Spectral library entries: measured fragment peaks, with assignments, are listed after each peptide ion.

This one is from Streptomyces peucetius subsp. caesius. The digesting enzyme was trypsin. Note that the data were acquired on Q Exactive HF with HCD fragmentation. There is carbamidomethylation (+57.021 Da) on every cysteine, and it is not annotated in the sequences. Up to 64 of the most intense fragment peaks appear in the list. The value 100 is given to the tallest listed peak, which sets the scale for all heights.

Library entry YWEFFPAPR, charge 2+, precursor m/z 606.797
84.045 (12) "imm(E-H2O)"
84.081 (13)
85.040 (7)
86.097 (100)
101.071 (6)
102.055 (14) "imm(E)"
104.053 (9)
110.072 (25)
115.087 (7)
120.081 (57) "imm(F)"
129.103 (30)
130.066 (19)
130.087 (5)
132.081 (7)
136.076 (66) "imm(Y)"
141.103 (9)
143.118 (10)
147.113 (9)
157.097 (10)
157.134 (16)
159.092 (34) "imm(W)"
169.098 (9)
169.134 (9)
170.060 (9)
171.113 (9)
173.129 (9)
175.119 (30) "y1"
183.150 (8)
185.129 (9)
187.087 (14)
187.106 (8)
191.082 (40)
197.129 (8)
199.072 (6)
201.124 (7)
217.137 (8)
224.314 (24)
224.334 (7)
229.117 (7)
233.165 (8)
239.095 (7)
240.136 (10)
249.125 (5)
255.145 (13) "y2-NH3"
258.145 (6)
261.160 (17)
272.173 (10) "y2"
301.499 (7)
308.175 (6)
322.155 (22) "a2"
346.210 (9)
350.150 (17) "b2"
360.243 (5)
440.264 (31) "y4"
583.394 (10)
587.334 (9) "y5"
626.326 (7)
631.836 (8)
688.366 (9)
695.363 (5)
734.403 (27) "y6"
739.483 (7)
789.408 (6)
863.439 (44) "y7"
ID confidence: high

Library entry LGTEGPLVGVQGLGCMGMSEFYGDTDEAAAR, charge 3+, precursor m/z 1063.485
228.135 (6) "int(VQ)"
246.156 (14) "y2"
254.150 (4) "b3-H2O"
258.091 (5)
268.166 (6) "int(GPL)"
272.170 (5)
283.144 (8)
301.497 (6)
310.213 (4) "int(PLV)"
317.192 (13) "y3"
327.202 (5)
349.099 (6) "int(GCM)"
351.203 (5)
364.150 (6) "int(SEF)"
367.234 (5) "int(GPLV)"
379.197 (6)
383.194 (6) "b4-H2O"
388.230 (22) "y4"
401.204 (5) "b4"
455.258 (5)
478.267 (7)
496.276 (5)
512.276 (5)
517.275 (33) "y5"
626.362 (10)
632.301 (11) "y6"
636.331 (5)
650.351 (11) "b7-H2O"
654.345 (6)
668.358 (7) "b7"
687.262 (7)
731.406 (7)
733.347 (37) "y7"
739.433 (7) "a8"
749.422 (25) "b8-H2O"
767.434 (26) "b8"
777.386 (4)
806.432 (6) "b9-H2O"
824.448 (5) "b9"
843.351 (4)
848.376 (20) "y8"
860.375 (6)
905.392 (100) "y9"
907.376 (10)
923.519 (8) "b10"
945.512 (6)
973.508 (14)
995.527 (6)
1051.568 (6) "b11"
1065.565 (4)
1068.461 (68) "y10"
1108.594 (5) "b12"
1154.639 (5)
1203.671 (4) "b13-H2O"
1215.529 (44) "y11"
1221.669 (6) "b13"
1326.567 (6) "y12-H2O"
1344.572 (17) "y12"
1431.598 (32) "y13"
1439.726 (4)
1562.617 (6) "y14"
1587.766 (5)
1619.675 (12) "y15"
1621.647 (4)
ID confidence: high

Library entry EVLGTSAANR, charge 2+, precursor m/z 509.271
72.082 (15) "imm(V)"
74.061 (11) "imm(T)"
84.045 (11) "imm(E-H2O)"
84.081 (78)
86.097 (88) "imm(L/I)"
101.071 (36)
101.108 (6)
102.055 (11) "a1"
110.072 (13)
112.088 (7) "imm(R-NH3)"
120.081 (48)
129.102 (72)
130.087 (6)
131.082 (6) "int(GT-CO)"
158.093 (9) "y1-NH3"
159.077 (7) "int(GT)"
169.096 (5)
171.113 (8) "int(LG)"
175.119 (53) "y1"
183.113 (32)
193.098 (7)
201.123 (100) "a2"
211.108 (14) "b2-H2O"
214.155 (28)
220.641 (6)
221.128 (6)
224.423 (7)
224.448 (8)
229.118 (42) "b2"
230.114 (7) "int(SAA)"
284.123 (7)
288.204 (7)
294.174 (9)
301.156 (11) "y6-H2O^2"
301.523 (5)
303.214 (11)
324.191 (9) "b3-H2O"
329.666 (18) "y7-H2O^2"
360.199 (11) "y3"
367.709 (9)
386.209 (14) "y8-H2O^2"
388.198 (6)
402.248 (6)
403.195 (5)
418.233 (7)
431.243 (16)
440.273 (22)
473.283 (10)
518.268 (44) "y5"
545.336 (5)
586.362 (7)
587.344 (27)
619.318 (22) "y6"
658.328 (15)
676.338 (78) "y7"
715.411 (6)
734.399 (6)
759.404 (8)
775.388 (15)
786.456 (13)
787.454 (22)
789.422 (47) "y8"
887.497 (7)
888.493 (23) "y9"
ID confidence: high

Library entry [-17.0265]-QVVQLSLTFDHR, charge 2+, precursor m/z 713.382
101.072 (17) "imm(Q)"
110.072 (37) "imm(H)"
117.103 (7)
120.081 (62) "imm(F)"
129.103 (25)
136.075 (20)
141.102 (6)
143.118 (31)
158.093 (9) "y1-NH3"
159.092 (8)
169.097 (7)
169.134 (16)
171.113 (36)
171.149 (25) "int(VV-CO)"
173.129 (8)
175.119 (70) "y1"
183.113 (6) "a2"
185.129 (8)
187.108 (8)
191.118 (13)
196.145 (6)
197.129 (14) "int(LT-H2O)"
199.144 (7) "int(VV)"
213.087 (9)
214.155 (7) "int(QL-CO)"
215.139 (7) "int(LT)"
219.113 (7)
224.681 (11)
228.135 (49) "int(VQ)"
233.166 (7)
242.150 (32) "int(QL)"
251.150 (10)
268.166 (8)
272.173 (7)
282.181 (14) "a3"
301.515 (7)
310.176 (36) "b3"
311.175 (12)
312.179 (100) "y2"
327.204 (15) "int(VVQ)"
425.257 (6)
438.235 (26) "b4"
513.339 (11)
549.791 (6) "y9-H2O^2"
551.317 (10) "b5"
561.296 (14)
574.274 (12) "y4"
620.347 (9) "b6-H2O"
632.334 (10)
675.320 (25) "y5"
707.389 (26)
788.403 (22) "y6"
820.417 (8)
822.411 (14)
857.421 (14) "y7-H2O"
858.412 (9) "y7-NH3"
875.438 (62) "y7"
923.456 (30)
970.511 (6) "y8-H2O"
988.524 (30) "y8"
1036.535 (17)
1099.561 (6) "y9-NH3"
1116.595 (6)
1183.614 (8)
ID confidence: high

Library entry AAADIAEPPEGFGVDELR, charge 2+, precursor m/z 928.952
129.102 (9)
130.065 (6)
135.062 (5)
136.076 (9)
143.081 (10) "b2"
143.118 (23)
158.092 (6) "y1-NH3"
159.091 (13)
169.097 (7)
175.119 (27) "y1"
185.165 (8)
198.124 (9)
201.087 (6) "int(AE)"
201.123 (9)
211.144 (6)
214.118 (6) "b3"
239.114 (8)
244.094 (5)
258.108 (7) "int(AAD)"
272.125 (6) "int(GVD)"
288.202 (7) "y2"
300.155 (8) "int(ADI)"
301.114 (6)
301.527 (7)
322.154 (6)
329.145 (26) "b4"
329.195 (9)
371.192 (7) "int(AADI)"
414.235 (8) "a5"
416.261 (9)
417.246 (9) "y3"
442.230 (9) "b5"
443.236 (23)
471.238 (7)
513.317 (6)
559.283 (9)
571.272 (7)
608.306 (16) "y11^2"
653.374 (23)
654.367 (5)
659.352 (5)
716.354 (5)
892.454 (11) "y8"
916.436 (5)
950.543 (31)
1021.487 (7) "y9"
1031.476 (8)
1118.547 (12) "y10"
1127.074 (5)
1127.567 (10)
1136.591 (6)
1197.599 (6) "y11-H2O"
1198.580 (9) "y11-NH3"
1207.630 (5)
1215.602 (100) "y11"
1217.588 (9)
1227.606 (11)
1228.588 (10)
1272.638 (7)
1326.632 (6) "y12-H2O"
1344.635 (10) "y12"
1415.686 (18) "y13"
1416.668 (7)
1507.734 (7)
ID confidence: fairly high

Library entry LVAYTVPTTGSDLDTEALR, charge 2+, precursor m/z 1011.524
147.113 (3)
152.847 (4)
169.134 (3)
175.119 (5) "y1"
182.306 (3)
183.113 (2) "int(TV-H2O)"
185.165 (10) "a2"
199.180 (4)
200.854 (3)
201.123 (4) "int(TV)"
207.113 (4) "int(AY-CO)"
213.160 (19) "b2"
225.681 (5)
225.704 (4)
235.108 (4) "int(AY)"
247.108 (4) "int(YT-H2O)"
265.119 (3) "int(YT)"
284.197 (16) "b3"
296.197 (9)
312.228 (5)
314.209 (4)
318.145 (15) "int(AYT-H2O)"
334.175 (3) "int(VAY)"
336.156 (6) "int(AYT)"
346.181 (3)
353.217 (3)
355.272 (6)
359.239 (4) "y3"
367.234 (7)
395.265 (8)
414.240 (3)
417.214 (9)
431.230 (5)
435.226 (6) "int(VAYT)"
466.304 (11)
516.281 (6)
530.298 (11) "b5-H2O"
548.308 (5) "b5"
585.726 (3)
589.332 (12) "y5"
624.831 (3)
629.361 (4) "b6-H2O"
688.342 (4) "y13^2"
817.436 (10) "y7"
1076.516 (9) "y10"
1085.619 (4)
1278.607 (4) "y12"
1357.664 (7) "y13-H2O"
1358.650 (6) "y13-NH3"
1375.669 (100) "y13"
1441.680 (4)
1474.734 (6) "y14"
1575.782 (9) "y15"
ID confidence: high